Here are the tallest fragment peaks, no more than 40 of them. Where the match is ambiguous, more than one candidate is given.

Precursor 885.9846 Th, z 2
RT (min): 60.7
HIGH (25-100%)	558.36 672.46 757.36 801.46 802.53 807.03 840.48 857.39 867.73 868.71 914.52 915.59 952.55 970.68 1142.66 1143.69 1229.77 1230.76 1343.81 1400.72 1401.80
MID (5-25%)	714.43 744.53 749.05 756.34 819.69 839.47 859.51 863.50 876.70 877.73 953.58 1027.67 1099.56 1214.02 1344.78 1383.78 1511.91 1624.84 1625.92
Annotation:
  801.46 y7+
  914.52 y8+
  1400.72 y13+
  757.36 y14++
  672.46 y6+
  1401.80 y13+ isotope
  1343.81 y12+
  1142.66 y10+
  802.53 y7+ isotope
  1229.77 y11+
  915.59 y8+ isotope
  558.36 y5+
  1143.69 y10+ isotope
  970.68 b10+
  840.48 b9-NH3+
  1230.76 y11+ isotope
  857.39 b9+
  807.03 y15++
  952.55 b10-H2O+
  1624.84 b16+
  1625.92 b16+ isotope
  1383.78 y13-NH3+
  1027.67 y9+
  839.47 b9-H2O+
  1099.56 b11+
  1344.78 y12+ isotope
  953.58 b10-H2O+ isotope
  1511.91 b15+
Rank 1: ASVLGNSDIIENGQLIK (high, 99%)
Chemical formula: C76H131N21O27
Calculated mass: 1769.9523 Da
Precursor mass error: +1.3 ppm
Precursor neutral mass: 1769.955 Da
Residues the ladder does not order: A1-S2, G13-L15

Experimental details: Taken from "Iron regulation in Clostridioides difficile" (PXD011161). Sample origin: Clostridioides difficile 050-P50-2011. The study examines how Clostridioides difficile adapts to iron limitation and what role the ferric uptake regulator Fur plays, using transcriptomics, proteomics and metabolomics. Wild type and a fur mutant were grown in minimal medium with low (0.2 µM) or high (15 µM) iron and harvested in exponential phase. Sample conditions: material: cells (cytoplasmic proteome); genotype: wild type; treatment: low iron; dose: 0.2 µM iron; time: exponential growth phase; medium: Clostridium difficile minimal medium (CDMM). The peptides result from digestion with trypsin. Acquired on LTQ Orbitrap Elite with CID. The fragment scans are low resolution (about ±0.5 m/z).